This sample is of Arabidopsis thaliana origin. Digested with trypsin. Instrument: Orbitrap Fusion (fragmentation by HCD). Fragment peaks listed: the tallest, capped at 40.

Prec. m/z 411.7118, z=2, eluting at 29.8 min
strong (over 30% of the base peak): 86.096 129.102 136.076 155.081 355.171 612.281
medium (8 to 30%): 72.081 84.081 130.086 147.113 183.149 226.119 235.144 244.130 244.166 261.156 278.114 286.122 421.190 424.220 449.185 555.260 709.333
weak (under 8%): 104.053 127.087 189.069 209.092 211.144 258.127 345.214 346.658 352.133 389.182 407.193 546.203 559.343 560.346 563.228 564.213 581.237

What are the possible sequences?
LPGMYNK (0.99)

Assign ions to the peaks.
84.081 → imm(K-NH3)
86.096 → imm(L/I)
104.053 → imm(M)
127.087 → internal PG-CO
129.102 → y1-H2O
130.086 → y1-NH3
136.076 → imm(Y)
147.113 → y1
155.081 → internal PG
183.149 → a2
189.069 → internal GM
211.144 → b2
244.130 → y2-NH3
261.156 → y2
278.114 → internal YN
286.122 → internal PGM
346.658 → y6-NH3^2
352.133 → internal GMY
355.171 → y6^2
407.193 → y3-NH3
424.220 → y3
449.185 → internal PGMY
555.260 → y4
563.228 → internal PGMYN
612.281 → y5
709.333 → y6

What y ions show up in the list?
y1, y2, y3, y4, y5 and y6.